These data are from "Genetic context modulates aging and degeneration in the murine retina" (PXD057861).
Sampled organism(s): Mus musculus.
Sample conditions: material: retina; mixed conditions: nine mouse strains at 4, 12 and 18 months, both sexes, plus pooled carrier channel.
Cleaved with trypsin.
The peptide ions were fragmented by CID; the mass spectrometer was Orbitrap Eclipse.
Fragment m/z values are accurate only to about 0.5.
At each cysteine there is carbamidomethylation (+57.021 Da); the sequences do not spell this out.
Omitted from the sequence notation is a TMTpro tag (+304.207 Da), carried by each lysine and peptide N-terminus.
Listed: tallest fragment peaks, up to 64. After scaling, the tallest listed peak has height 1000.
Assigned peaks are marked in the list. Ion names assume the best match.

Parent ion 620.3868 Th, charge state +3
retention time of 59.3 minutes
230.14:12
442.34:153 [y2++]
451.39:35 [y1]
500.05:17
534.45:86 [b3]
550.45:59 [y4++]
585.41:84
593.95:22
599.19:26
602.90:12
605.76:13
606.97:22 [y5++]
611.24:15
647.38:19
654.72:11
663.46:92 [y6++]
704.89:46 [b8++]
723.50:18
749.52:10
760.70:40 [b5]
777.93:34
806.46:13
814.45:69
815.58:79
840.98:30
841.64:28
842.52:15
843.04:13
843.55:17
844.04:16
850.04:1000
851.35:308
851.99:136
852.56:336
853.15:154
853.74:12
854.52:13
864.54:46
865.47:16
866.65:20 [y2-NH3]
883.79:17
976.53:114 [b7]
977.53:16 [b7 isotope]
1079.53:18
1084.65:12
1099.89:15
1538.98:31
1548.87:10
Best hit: GGDIITDKK
Match probability: 99%
Elemental formula: C64[13C]21H146N14[15N]6O24; Calculated mass: 1858.1345 Da; Bonds covered: 5 of 8; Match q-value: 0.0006; Measured neutral mass: 1858.139 Da